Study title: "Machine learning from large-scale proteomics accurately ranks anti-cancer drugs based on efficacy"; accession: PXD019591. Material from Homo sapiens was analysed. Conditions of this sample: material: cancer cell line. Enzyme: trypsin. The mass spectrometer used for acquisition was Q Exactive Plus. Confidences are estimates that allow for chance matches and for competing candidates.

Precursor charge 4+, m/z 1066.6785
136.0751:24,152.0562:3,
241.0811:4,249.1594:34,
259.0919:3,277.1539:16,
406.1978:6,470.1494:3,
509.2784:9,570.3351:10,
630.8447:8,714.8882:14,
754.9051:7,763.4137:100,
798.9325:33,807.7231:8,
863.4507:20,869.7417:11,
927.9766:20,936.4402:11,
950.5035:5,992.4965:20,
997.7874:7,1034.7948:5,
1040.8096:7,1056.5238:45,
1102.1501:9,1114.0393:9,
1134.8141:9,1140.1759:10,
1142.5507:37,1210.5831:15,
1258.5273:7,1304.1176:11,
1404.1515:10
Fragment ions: immonium Y (136.0751), int EE-H2O (241.0811), a2 (249.1594), int EE (259.0919), b2 (277.1539), b3 (406.1978), y16+++ (509.2784), y6 (570.3351), y13++ (630.8447), y15++ (714.8882), y16-NH3++ (754.9051), y16++ (763.4137), y17++ (798.9325), y25+++ (807.7231), y18++ (863.4507), y27+++ (869.7417), y19++ (927.9766), y29+++ (936.4402), y10 (950.5035), y20++ (992.4965), y22++ (1056.5238), y23++ (1114.0393), y24++ (1142.5507), y27++ (1304.1176), y29++ (1404.1515)
Putative peptide: YLEEDNS[+79.9663]DES[+79.9663]DAEGEHGDGAEEEAPPAGPRPGPEPAGLGR (0.90)
PTMs: phosphorylation on S7 and phosphorylation on S10
Monoisotopic mass: 4262.6863 Da
Explained intensity: 86%
Source protein: Protein unc-93 homolog B1 (UNC93B1, Q9H1C4)
Location: 541-580
Neutral mass: 4262.685 Da